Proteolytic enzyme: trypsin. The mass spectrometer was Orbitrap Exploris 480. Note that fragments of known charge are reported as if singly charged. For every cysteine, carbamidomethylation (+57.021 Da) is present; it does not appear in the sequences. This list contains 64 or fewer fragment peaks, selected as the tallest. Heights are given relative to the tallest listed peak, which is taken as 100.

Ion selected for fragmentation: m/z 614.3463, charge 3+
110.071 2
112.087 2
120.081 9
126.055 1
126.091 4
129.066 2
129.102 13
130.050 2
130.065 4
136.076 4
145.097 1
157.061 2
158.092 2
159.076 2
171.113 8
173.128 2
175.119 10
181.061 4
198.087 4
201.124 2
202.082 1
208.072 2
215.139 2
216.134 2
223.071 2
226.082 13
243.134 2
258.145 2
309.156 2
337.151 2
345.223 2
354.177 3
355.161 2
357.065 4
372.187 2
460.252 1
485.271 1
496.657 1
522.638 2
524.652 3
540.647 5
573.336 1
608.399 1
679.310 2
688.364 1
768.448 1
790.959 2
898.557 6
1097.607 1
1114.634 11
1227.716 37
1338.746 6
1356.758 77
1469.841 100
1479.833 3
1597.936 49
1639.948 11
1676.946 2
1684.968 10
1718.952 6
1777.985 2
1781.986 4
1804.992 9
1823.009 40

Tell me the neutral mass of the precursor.
1840.017 Da, i.e. (m/z − 1.00728) × 3.

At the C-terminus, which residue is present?
The residue is arginine (R).

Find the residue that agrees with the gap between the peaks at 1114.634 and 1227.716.
Gap of 113.082 observed, consistent with residue mass 113.084 for leucine or isoleucine (L/I).

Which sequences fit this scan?
(+42.01)-NSKIEISELNRVIQR - 85%

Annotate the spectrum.
immonium R-NH3 = 112.087 | a1 = 129.066 | b1 = 157.061 | y1-NH3 = 158.092 | internal IS-CO = 173.128 | y1 = 175.119 | internal IS = 201.124 | internal IE-CO = 215.139 | internal SK = 216.134 | b2-H2O = 226.082 | internal IE = 243.134 | b3-H2O = 354.177 | b3-NH3 = 355.161 | b3 = 372.187 | b4 = 485.271 | y6-NH3 = 768.448 | y13-NH3++ = 790.959 | y7 = 898.557 | y9-NH3 = 1097.607 | y9 = 1114.634 | y10 = 1227.716 | y11-H2O = 1338.746 | y11 = 1356.758 | y12 = 1469.841 | y13 = 1597.936 | y14 = 1684.968

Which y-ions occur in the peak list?
y1, y7, y9, y10, y11, y12, y13 and y14.

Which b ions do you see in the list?
b1, b3 and b4.